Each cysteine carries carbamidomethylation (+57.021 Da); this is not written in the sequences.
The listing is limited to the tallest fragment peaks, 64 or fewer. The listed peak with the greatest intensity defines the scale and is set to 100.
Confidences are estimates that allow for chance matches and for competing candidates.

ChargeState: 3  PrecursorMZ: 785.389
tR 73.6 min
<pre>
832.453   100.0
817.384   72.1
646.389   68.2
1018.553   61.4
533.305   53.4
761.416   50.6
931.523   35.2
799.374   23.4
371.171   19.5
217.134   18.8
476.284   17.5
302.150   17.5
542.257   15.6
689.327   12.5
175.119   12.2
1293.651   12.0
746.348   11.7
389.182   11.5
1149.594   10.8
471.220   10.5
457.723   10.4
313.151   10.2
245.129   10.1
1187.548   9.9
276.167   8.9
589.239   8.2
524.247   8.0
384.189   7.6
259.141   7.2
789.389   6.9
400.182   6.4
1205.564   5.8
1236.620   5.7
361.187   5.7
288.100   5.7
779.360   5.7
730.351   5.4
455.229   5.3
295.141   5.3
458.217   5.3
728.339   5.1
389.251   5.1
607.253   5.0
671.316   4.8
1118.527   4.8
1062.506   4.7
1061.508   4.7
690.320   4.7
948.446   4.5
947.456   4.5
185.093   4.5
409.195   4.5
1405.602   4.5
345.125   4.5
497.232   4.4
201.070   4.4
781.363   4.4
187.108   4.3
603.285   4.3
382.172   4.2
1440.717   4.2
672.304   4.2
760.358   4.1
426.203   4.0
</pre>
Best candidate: SPSQAAFGAPFGSMSVADLGSLTR, 98%
Formula: C102H160N28O34S
Calculated mass: 2353.1372 Da
Intensity explained: 87%
Precursor neutral mass: 2353.145 Da
Stretches of unproven order: S1-P2, S3-Q4
Assigned peaks: y1 175.119, b2 185.093, internal SV 187.108, internal PF-CO 217.134, internal PF 245.129, y2-NH3 259.141, y2 276.167, internal PSQ-H2O 295.141, internal PFG 302.150, internal PSQ 313.151, b4-H2O 382.172, internal PSQA 384.189, internal PFGS 389.182, y3 389.251, b4 400.182, internal PSQAA 455.229, b5 471.220, y4 476.284, b6-H2O 524.247, y5 533.305, b6 542.257, internal PFGSMS 607.253, y6 646.389, b7-H2O 671.316, b7-NH3 672.304, b7 689.327, b8-H2O 728.339, b8 746.348, y7 761.416, a9 789.389, b9-H2O 799.374, b9 817.384, y8 832.453, y9 931.523, y10 1018.553, b11 1061.508, b11+i 1062.506, b12 1118.527, y11 1149.594, b13-H2O 1187.548, b13 1205.564, y12 1236.620, y13 1293.651, y14 1440.717

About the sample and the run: The proteins underwent trypsin digestion. Method used for fragmentation: HCD.